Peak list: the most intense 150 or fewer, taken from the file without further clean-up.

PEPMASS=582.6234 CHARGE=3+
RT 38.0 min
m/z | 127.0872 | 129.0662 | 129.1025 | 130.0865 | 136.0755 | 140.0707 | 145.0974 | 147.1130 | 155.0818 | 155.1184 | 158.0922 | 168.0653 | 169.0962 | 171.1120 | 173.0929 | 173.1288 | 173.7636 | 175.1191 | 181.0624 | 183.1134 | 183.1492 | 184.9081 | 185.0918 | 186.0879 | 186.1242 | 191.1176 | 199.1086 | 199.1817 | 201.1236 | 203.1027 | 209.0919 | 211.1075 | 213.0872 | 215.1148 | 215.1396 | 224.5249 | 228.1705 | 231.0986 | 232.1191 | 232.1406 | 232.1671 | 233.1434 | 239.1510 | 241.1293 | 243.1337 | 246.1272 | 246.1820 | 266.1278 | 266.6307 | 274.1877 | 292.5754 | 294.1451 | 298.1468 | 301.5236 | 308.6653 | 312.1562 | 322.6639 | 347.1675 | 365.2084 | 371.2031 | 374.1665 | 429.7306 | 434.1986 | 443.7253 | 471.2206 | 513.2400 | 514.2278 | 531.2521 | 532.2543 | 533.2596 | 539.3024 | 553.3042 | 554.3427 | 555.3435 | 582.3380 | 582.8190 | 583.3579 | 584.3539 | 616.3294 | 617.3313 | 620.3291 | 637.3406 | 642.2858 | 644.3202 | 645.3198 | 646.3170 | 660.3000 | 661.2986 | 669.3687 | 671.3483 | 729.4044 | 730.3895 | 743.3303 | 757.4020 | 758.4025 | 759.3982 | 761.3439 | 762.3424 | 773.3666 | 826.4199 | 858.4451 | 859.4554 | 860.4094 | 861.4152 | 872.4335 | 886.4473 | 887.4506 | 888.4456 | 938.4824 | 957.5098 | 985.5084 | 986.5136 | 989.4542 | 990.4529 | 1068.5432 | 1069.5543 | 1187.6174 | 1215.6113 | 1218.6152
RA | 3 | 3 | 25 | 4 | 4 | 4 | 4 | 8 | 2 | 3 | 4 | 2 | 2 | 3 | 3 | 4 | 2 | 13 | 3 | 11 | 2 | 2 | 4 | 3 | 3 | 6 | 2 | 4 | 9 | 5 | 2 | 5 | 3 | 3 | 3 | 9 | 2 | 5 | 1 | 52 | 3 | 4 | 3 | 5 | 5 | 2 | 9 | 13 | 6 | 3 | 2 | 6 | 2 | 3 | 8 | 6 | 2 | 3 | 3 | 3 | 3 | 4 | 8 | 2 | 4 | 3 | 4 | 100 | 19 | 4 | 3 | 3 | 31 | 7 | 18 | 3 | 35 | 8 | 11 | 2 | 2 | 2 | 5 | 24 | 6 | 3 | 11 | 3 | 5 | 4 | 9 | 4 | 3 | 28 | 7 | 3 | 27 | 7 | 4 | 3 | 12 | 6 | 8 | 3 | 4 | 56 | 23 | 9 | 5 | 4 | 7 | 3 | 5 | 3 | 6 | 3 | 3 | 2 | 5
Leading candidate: VRDC(cam)LLEVTEPSDGR, almost certain
Mods: carbamidomethylation on C4; Theoretical neutral mass: 1744.8414 Da; Intensity explained: 62%; Backbone bonds with an ion: 11 of 14; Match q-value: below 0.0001; Order not fixed by the main ion series: V1-D3, C4-L5
Identified fragments:
y1-NH3 158.09
int. VT-CO 173.13
y1 175.12
int. VT-H2O 183.11
int. PS 185.09
int. VT 201.12
int. TE-CO 203.10
y4-NH3(2+) 209.09
int. TE-H2O 213.09
y2-NH3 215.11
int. LE-CO 215.14
int. TE 231.10
y2 232.14
y2 isotope 233.14
b2-NH3 239.15
int. LE 243.13
y5(2+) 266.13
y5(2+) isotope 266.63
b5(2+) 322.66
y3 347.17
b3 371.20
y4 434.20
b7(2+) 443.73
y5-H2O 513.24
y5-NH3 514.23
y5 531.25
y5 isotope 532.25
y5 2nd isotope 533.26
y6-H2O 642.29
b5 644.32
b5 isotope 645.32
b5 2nd isotope 646.32
y6 660.30
y6 isotope 661.30
a6 729.40
y7-H2O 743.33
b6 757.40
b6 isotope 758.40
y7 761.34
y7 isotope 762.34
a7 858.45
a7 isotope 859.46
y8 860.41
y8 isotope 861.42
b7 886.45
b7 isotope 887.45
b8 985.51
b8 isotope 986.51
y9 989.45
y9 isotope 990.45
b9-H2O 1068.54
b9-H2O isotope 1069.55
a10 1187.62
b10 1215.61

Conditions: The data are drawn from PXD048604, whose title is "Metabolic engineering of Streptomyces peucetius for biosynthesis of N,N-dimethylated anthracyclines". The analysed material came from Streptomyces peucetius subsp. caesius. Biomass lysed in SDS buffer, chloroform-methanol precipitation, RapiGest, DTT/iodoacetamide, trypsin digestion, StageTip C18 desalting; nanoLC (HSS T3 C18) on Q Exactive HF, positive DDA, MaxQuant LFQ. Digested with trypsin. The mass spectrometer used was Q Exactive HF, with HCD as the fragmentation method.